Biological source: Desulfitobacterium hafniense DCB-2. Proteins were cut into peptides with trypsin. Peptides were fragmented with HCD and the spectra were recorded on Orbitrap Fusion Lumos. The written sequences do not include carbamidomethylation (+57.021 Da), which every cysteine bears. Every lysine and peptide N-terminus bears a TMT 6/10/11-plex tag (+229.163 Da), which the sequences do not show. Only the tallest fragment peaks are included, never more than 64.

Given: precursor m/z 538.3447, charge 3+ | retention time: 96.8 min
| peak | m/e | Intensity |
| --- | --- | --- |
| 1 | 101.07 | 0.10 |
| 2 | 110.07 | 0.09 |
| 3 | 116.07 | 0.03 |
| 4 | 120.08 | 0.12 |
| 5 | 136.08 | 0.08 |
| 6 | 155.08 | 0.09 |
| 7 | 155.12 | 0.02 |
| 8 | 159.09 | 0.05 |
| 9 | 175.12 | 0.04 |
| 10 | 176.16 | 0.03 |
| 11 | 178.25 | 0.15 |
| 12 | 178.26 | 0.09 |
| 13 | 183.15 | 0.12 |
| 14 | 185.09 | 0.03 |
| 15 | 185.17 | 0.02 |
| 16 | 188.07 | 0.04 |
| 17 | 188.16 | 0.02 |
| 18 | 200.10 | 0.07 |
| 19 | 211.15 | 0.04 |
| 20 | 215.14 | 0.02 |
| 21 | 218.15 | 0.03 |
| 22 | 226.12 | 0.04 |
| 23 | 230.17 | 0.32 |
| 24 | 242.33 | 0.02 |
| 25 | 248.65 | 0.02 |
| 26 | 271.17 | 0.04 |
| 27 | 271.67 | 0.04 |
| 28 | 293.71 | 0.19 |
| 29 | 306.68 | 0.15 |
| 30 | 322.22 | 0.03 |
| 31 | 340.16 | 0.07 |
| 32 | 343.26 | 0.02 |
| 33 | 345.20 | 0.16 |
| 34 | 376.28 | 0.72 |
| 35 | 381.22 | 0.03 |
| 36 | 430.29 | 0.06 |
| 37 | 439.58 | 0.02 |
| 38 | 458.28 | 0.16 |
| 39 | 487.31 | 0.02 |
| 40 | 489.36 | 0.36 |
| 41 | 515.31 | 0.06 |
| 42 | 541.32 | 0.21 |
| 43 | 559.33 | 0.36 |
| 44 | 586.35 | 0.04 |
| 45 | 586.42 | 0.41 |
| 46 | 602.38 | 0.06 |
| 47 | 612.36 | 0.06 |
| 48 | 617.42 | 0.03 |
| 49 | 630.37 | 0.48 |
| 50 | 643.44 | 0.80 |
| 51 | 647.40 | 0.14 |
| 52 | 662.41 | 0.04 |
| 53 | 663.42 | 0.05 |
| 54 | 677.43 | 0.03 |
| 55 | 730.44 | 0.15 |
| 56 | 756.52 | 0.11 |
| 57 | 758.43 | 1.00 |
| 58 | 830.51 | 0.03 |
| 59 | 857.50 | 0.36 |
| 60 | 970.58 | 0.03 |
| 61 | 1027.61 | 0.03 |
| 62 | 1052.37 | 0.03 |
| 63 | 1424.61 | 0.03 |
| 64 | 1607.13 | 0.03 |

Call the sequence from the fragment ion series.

Given a precursor m/z of 538.3447 and a charge of 3+, the neutral mass equals 1612.012 Da.

y fragments, read from the C-terminus, starting with one water and one proton (19.018):
y1 376.28: +357.26 = K(+229.16)
y2 489.36: +113.08 = L/I
y3 586.42: +97.06 = P
y4 643.44: +57.02 = G
y5 756.52: +113.08 = L/I
Step from the final y ion to the whole peptide (MH+): 856.50 = residues not identified by this step

Reading the b ions from the N-terminus, with a proton (1.007) as the start:
b1 345.20: +344.19 = D with the terminal +229.16
b2 458.28: +113.08 = L/I
b3 559.33: +101.05 = T
b4 630.37: +71.04 = A
b5 758.43: +128.06 = Q
b6 857.50: +99.07 = V
b7 970.58: +113.08 = L/I
b8 1027.61: +57.03 = G
Difference between MH+ less water and the last b ion: 567.40 = residues not identified by this step

DITAQVIGPLK matches; calculated mass 1611.997 Da. These steps cannot tell L from I.

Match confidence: 99%
Marked peaks:
m/z 101.07: Q immonium
m/z 155.08: internal-GP
m/z 183.15: internal-PL-CO
m/z 200.10: internal-AQ
m/z 211.15: internal-PL
m/z 215.14: internal-IT
m/z 230.17: cleaved tag
m/z 293.71: y3²⁺
m/z 322.22: y4²⁺
m/z 345.20: b1
m/z 376.28: y1
m/z 430.29: a2
m/z 458.28: b2
m/z 489.36: y2
m/z 541.32: b3-H2O
m/z 559.33: b3
m/z 586.42: y3
m/z 602.38: a4
m/z 612.36: b4-H2O
m/z 630.37: b4
m/z 643.44: y4
m/z 730.44: a5
m/z 756.52: y5
m/z 758.43: b5
m/z 857.50: b6
m/z 970.58: b7
m/z 1027.61: b8